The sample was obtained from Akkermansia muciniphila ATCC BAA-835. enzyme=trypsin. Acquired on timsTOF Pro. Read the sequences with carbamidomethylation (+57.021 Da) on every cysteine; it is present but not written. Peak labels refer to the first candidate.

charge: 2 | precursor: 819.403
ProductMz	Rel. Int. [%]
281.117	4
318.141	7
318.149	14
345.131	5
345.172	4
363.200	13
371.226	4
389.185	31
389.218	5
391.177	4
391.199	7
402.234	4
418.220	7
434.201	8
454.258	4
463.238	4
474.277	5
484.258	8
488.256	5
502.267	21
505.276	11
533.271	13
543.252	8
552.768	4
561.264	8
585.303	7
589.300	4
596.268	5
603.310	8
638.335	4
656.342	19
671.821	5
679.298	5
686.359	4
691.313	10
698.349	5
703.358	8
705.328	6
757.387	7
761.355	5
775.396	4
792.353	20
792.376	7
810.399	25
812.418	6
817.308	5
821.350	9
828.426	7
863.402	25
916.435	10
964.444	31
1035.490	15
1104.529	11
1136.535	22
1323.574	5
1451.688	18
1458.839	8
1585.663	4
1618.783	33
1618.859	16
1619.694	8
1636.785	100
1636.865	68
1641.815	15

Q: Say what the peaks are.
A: 318.149: b3, 389.185: b4, 484.258: b5-H2O, 502.267: b5, 585.303: b6-H2O, 603.310: b6, 656.342: b7-H2O, 691.313: y5, 757.387: b8-H2O, 775.396: b8, 792.376: y6, 810.399: precursor-H2O++, 828.426: b9-H2O, 863.402: y7, 964.444: y8, 1035.490: y9, 1136.535: y10, 1451.688: y13

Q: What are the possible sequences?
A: SVMALTATATEQVCR
Match probability: 0.99

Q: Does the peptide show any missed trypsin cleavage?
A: Count: 0.

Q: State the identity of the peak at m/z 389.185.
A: Assignment for m/z 389.185: b4, i.e. the first 4 residues (SVMA), charge 1+.

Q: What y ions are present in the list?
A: y5, y6, y7, y8, y9, y10 and y13.

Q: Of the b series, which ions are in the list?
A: b3, b4, b5, b6 and b8.